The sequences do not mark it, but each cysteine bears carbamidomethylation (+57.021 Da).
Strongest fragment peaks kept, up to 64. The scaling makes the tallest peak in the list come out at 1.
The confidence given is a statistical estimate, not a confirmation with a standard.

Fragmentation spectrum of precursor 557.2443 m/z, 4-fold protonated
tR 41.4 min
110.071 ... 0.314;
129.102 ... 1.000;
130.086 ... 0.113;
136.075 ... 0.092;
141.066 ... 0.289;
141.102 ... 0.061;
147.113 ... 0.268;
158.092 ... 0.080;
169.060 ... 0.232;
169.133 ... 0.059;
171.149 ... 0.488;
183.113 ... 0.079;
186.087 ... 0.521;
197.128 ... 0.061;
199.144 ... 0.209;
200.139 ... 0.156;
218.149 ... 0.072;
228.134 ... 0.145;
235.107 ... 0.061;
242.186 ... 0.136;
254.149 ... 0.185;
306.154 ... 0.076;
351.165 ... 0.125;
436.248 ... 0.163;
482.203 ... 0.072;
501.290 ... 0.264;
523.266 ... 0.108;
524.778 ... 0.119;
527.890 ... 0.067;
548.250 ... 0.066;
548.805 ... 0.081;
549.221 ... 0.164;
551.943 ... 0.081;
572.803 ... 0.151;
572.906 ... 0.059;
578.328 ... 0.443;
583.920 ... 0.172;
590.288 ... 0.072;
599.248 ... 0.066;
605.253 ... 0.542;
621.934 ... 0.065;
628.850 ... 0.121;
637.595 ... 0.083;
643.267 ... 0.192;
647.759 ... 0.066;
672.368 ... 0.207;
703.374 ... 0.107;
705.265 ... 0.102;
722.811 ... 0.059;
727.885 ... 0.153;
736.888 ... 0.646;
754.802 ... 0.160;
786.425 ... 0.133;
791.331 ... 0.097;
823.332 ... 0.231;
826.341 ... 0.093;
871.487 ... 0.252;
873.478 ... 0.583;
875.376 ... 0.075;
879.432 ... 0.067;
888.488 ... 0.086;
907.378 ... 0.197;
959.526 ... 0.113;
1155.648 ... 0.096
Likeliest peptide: ANINPAHVDSEDHMESNM[Oxidation]AK (0.55); ANINPAHVDSEDHM[Oxidation]ESNMAK (0.40)
Species: Bacteroides intestinalis
Peak annotations for the leading candidate: 147.11 = y1; 218.15 = y2; 826.34 = y7; 482.20 = y8(2+); 647.76 = y11(2+); 705.27 = y12(2+); 754.80 = y13(2+); 823.33 = y14(2+); 549.22 = y14(3+); 572.91 = y15(3+); 907.38 = y16(2+); 605.25 = y16(3+); 643.27 = y17(3+); 186.09 = b2; 129.10 = y1-18; 130.09 = y1-17; 200.14 = y2-18; 548.25 = y5-18; 791.33 = y14-64(2+); 875.38 = y16-64(2+); 169.06 = b2-17; 158.09 = a2; 306.15 = int(PAH); 110.07 = imm H

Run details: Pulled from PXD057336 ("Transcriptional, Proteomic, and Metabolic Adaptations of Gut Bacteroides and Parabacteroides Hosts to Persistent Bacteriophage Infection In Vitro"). The sample was digested using trypsin. Which instrument and fragmentation? Orbitrap Exploris 480 and HCD.